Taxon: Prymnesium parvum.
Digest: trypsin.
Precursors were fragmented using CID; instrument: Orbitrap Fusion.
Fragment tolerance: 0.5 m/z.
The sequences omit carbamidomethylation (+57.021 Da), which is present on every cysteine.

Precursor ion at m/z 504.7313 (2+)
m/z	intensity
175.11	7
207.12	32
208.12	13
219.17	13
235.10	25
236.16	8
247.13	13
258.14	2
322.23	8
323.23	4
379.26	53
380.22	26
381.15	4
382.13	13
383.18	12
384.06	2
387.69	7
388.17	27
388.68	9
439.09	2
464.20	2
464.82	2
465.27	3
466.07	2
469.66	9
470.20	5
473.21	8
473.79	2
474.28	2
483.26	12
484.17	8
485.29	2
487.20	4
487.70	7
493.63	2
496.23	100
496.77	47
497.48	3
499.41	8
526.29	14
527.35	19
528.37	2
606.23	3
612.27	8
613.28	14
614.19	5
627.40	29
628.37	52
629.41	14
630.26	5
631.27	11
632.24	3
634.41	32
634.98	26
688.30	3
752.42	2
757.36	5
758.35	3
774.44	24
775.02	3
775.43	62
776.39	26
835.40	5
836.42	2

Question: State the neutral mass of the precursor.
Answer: From (m/z − 1.00728) × 2 we get 1007.448 Da.

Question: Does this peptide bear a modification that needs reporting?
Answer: Yes, it has oxidation on M3.

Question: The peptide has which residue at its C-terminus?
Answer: R = arginine.

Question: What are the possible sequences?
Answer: {"AYM[+15.9949]TFGFR": 0.99}

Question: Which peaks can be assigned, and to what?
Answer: 175.11 = y1 +R, 322.23 = y2 +F, 379.26 = y3 +G, 526.29 = y4 +F, 627.40 = y5 +T, 774.44 = y6 +M[+15.9949], 387.69 = y6²⁺, 235.10 = b2 +AY, 382.13 = b3 +M[+15.9949], 483.26 = b4 +T, 630.26 = b5 +F, 757.36 = y6-NH3, 465.27 = b4-H2O, 612.27 = b5-H2O, 207.12 = a2

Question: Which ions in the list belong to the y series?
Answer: y1, y2, y3, y4, y5 and y6.

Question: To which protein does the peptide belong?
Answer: Glutathione transferase (AB1Y20_019541, A0AB34JRC4), residues 20 to 27.

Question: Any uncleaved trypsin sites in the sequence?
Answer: No missed cleavages.